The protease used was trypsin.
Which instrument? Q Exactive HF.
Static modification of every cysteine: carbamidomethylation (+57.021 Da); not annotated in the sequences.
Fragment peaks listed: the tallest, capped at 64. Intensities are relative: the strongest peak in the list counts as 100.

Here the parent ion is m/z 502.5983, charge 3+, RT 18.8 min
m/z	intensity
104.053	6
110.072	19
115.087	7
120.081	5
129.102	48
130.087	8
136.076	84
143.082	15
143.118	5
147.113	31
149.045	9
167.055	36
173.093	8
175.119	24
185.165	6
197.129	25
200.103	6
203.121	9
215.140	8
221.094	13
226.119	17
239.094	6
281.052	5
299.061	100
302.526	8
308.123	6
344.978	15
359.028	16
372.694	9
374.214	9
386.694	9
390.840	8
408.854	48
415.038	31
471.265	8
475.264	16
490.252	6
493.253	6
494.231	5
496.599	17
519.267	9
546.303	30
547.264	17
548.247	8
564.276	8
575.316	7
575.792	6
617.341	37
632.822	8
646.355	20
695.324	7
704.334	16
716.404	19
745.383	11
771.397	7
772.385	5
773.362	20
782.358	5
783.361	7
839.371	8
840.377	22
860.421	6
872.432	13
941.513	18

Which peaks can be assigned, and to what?
110.072 = H immonium; 175.119 = y1; 374.214 = y3; 386.694 = b7-18^2; 471.265 = y9^2; 475.264 = y4; 496.599 = precursor-18^3; 546.303 = y5; 547.264 = b5-18; 548.247 = b5-17; 575.316 = y11^2; 617.341 = y6; 632.822 = y12^2; 716.404 = y7; 772.385 = b7-18; 773.362 = b7-17; 872.432 = b8-17; 941.513 = y9

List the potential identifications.
1. QLDAHPQVAATAQR - 0.99

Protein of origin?
DUF3618 domain-containing protein (FRAAL0499, Q0RTC7), residues 84 to 97.

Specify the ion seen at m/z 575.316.
That's y11^2 at m/z 575.316, in other words the last 11 residues (AHPQVAATAQR), charge 2+.

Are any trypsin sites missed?
No.

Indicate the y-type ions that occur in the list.
y1, y3, y4, y5, y6, y7, y9, y11 and y12.